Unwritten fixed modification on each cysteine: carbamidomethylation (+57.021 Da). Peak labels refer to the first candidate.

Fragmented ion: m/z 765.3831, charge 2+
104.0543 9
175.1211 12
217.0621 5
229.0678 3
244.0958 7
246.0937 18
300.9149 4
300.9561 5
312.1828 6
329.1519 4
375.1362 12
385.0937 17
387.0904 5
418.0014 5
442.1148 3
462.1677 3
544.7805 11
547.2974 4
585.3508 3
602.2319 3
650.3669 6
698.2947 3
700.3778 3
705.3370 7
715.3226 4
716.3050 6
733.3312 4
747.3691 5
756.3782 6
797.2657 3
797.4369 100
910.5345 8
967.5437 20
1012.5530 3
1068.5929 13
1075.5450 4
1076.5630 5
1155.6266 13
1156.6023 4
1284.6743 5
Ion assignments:
- 175.1211: y1 +R
- 312.1828: y2 +H
- 700.3778: y6
- 797.4369: y7 +P
- 967.5437: y9 +GL
- 1068.5929: y10 +T
- 1155.6266: y11 +S
- 1284.6743: y12 +E
- 246.0937: b2 +MN
- 375.1362: b3 +E
- 462.1677: b4 +S
- 733.3312: b7 +TGL
- 229.0678: b2-NH3
- 602.2319: b6-H2O
- 715.3226: b7-H2O
- 716.3050: b7-NH3
- 705.3370: a7
- 756.3782: parent-H2O++
- 244.0958: NE internal
- 104.0543: imm M
Interpretation: MNESTGLPSSTIHR
Est. probability: 99%
PTMs: none; Elemental formula: C62H104N20O23S; Monoisotopic mass: 1528.7304 Da; Mass error: +13.9 ppm; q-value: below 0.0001; Order taken from the database: M1-N2, G6-L7, S9-I12

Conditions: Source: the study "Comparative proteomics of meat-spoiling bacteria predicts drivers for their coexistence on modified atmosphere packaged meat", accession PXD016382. Protein cleavage by trypsin. Instrument used: Q Exactive HF-X. Fragmentation used: HCD.